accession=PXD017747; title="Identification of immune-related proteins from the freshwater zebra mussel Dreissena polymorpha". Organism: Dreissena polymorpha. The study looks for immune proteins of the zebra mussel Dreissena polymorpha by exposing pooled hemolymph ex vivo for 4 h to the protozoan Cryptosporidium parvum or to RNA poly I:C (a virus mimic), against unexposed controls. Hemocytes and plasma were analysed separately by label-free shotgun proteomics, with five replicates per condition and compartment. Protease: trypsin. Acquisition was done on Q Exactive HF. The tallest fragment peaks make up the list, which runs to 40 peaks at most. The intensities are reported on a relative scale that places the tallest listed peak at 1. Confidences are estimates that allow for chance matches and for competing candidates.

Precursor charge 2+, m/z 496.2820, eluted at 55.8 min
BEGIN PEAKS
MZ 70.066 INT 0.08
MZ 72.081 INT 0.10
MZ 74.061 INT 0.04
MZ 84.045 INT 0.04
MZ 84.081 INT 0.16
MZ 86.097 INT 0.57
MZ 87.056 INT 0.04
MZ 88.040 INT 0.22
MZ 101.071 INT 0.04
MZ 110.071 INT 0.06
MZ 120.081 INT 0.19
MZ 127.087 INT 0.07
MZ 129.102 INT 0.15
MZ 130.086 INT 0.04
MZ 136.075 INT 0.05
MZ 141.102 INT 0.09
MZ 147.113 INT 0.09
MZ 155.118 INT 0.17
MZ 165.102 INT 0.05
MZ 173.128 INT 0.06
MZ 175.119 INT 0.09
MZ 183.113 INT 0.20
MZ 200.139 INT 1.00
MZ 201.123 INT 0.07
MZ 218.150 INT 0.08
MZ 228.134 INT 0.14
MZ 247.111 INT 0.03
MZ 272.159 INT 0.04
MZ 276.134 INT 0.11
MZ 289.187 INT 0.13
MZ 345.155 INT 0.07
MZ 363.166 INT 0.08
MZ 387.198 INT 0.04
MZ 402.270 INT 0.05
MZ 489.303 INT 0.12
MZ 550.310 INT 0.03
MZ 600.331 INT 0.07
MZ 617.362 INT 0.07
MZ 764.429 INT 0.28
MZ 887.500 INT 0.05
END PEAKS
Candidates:
1. NIFQSIAAK (confidence 0.99)
Mods: none; Elemental formula: C45H74N12O13; Monoisotopic mass: 990.5498 Da; Error: -0.4 ppm; Cleavages seen: 7 of 8; Order not shown by the fragments: N1-I2
Annotation:
immonium Q-NH3 84.045
immonium K-NH3 84.081
immonium L/I 86.097
a_1 87.056
immonium Q 101.071
immonium F 120.081
y_1-H2O 129.102
y_1-NH3 130.086
y_1 147.113
a_2 200.139
y_2-NH3 201.123
y_2 218.150
b_2 228.134
y_3-NH3 272.159
internal FQ 276.134
y_3 289.187
internal FQS-H2O 345.155
internal FQS 363.166
y_4 402.270
y_5 489.303
y_6-NH3 600.331
y_6 617.362
y_7 764.429